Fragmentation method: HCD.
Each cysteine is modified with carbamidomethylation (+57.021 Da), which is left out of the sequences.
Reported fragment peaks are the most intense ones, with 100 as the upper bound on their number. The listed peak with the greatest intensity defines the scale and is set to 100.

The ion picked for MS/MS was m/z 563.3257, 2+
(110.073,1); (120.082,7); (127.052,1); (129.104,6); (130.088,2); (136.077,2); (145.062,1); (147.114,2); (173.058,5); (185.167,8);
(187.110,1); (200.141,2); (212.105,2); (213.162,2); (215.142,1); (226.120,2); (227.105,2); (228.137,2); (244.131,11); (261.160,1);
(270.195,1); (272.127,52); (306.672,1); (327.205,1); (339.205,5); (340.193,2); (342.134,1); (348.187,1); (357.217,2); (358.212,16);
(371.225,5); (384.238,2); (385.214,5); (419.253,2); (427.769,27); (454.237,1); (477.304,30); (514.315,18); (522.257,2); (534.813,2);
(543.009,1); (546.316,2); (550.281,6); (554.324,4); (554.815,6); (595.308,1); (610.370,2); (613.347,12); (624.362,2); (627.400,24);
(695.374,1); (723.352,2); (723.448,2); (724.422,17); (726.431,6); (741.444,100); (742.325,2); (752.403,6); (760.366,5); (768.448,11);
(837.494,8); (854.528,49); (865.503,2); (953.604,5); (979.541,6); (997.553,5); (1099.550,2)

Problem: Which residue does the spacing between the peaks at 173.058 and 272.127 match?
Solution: Observed 99.069, residue mass 99.068, matched to valine (V).

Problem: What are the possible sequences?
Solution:
  GDVINLRPNK - 99%

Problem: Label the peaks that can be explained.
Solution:
* 129.104 = y1-H2O
* 130.088 = y1-NH3
* 145.062 = a2
* 147.114 = y1
* 173.058 = b2
* 185.167 = VI-CO internal
* 200.141 = IN-CO internal
* 212.105 = PN internal
* 213.162 = VI internal
* 228.137 = IN internal
* 244.131 = a3
* 261.160 = y2
* 270.195 = LR internal
* 272.127 = b3
* 327.205 = VIN internal
* 357.217 = a4
* 358.212 = y3
* 371.225 = y6^2
* 384.238 = NLR internal
* 385.214 = b4
* 419.253 = y7-NH3^2
* 427.769 = y7^2
* 477.304 = y8^2
* 514.315 = y4
* 534.813 = y9^2
* 554.324 = p-H2O^2
* 554.815 = p-NH3^2
* 610.370 = y5-NH3
* 627.400 = y5
* 724.422 = y6-NH3
* 741.444 = y6
* 768.448 = b7
* 854.528 = y7
* 865.503 = b8
* 953.604 = y8
* 979.541 = b9